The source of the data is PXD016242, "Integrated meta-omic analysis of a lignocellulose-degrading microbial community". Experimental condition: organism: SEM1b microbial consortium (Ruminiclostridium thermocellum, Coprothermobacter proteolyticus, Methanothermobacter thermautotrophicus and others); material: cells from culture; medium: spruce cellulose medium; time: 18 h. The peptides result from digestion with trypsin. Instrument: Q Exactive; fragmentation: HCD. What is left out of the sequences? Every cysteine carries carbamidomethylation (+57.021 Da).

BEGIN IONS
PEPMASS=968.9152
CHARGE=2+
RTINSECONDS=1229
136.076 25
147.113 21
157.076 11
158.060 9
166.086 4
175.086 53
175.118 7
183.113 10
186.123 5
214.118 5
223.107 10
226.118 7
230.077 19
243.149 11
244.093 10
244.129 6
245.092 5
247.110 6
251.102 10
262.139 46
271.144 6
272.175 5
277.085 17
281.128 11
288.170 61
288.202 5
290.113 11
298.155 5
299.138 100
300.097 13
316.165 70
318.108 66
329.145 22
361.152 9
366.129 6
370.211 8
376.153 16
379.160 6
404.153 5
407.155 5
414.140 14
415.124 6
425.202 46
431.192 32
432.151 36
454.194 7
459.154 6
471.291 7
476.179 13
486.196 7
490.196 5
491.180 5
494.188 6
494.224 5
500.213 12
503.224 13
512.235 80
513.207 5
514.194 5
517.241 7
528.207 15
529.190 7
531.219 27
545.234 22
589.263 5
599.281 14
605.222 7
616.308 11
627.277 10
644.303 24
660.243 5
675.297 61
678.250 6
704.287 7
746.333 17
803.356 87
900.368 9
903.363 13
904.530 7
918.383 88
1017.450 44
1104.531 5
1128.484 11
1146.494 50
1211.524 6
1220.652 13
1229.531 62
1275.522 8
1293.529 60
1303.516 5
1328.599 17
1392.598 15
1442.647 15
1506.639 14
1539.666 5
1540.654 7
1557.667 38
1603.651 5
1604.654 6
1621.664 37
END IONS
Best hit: IW[Oxidation]DNVM[Oxidation]EVDGAYSYDK, likely, 75%
Neutral mass: 1935.816 Da
Fragment ions: 136.076 imm(Y) | 147.113 y1 | 186.123 internal NV-CO | 214.118 internal NV | 223.107 internal YS-CO | 230.077 internal DN | 244.093 internal DGA | 244.129 y2-H2O | 247.110 internal VM[Oxidation] | 251.102 internal YS | 262.139 y2 | 277.085 internal M[Oxidation]E | 288.170 a2 | 290.113 internal W[Oxidation]D-CO | 298.155 b2-H2O | 316.165 b2 | 318.108 internal W[Oxidation]D | 329.145 internal DNV | 361.152 internal NVM[Oxidation] | 366.129 internal SYD | 376.153 internal VM[Oxidation]E | 379.160 internal GAYS | 407.155 internal DGAY | 425.202 y3 | 431.192 b3 | 432.151 internal W[Oxidation]DN | 476.179 internal DNVM[Oxidation] | 490.196 internal NVM[Oxidation]E | 491.180 internal M[Oxidation]EVD | 494.224 y4-H2O | 512.235 y4 | 517.241 a4 | 528.207 b4-NH3 | 529.190 internal YSYD | 531.219 internal W[Oxidation]DNV | 545.234 b4 | 616.308 a5 | 627.277 b5-NH3 | 644.303 b5 | 675.297 y5 | 746.333 y6 | 803.356 y7 | 900.368 y8-H2O | 918.383 y8 | 1017.450 y9 | 1128.484 y10-H2O | 1146.494 y10 | 1229.531 y11-CH4SO | 1275.522 y11-H2O | 1293.529 y11 | 1328.599 y12-CH4SO | 1392.598 y12 | 1442.647 y13-CH4SO | 1506.639 y13 | 1557.667 y14-CH4SO | 1603.651 y14-H2O | 1604.654 y14-H2O M+1 | 1621.664 y14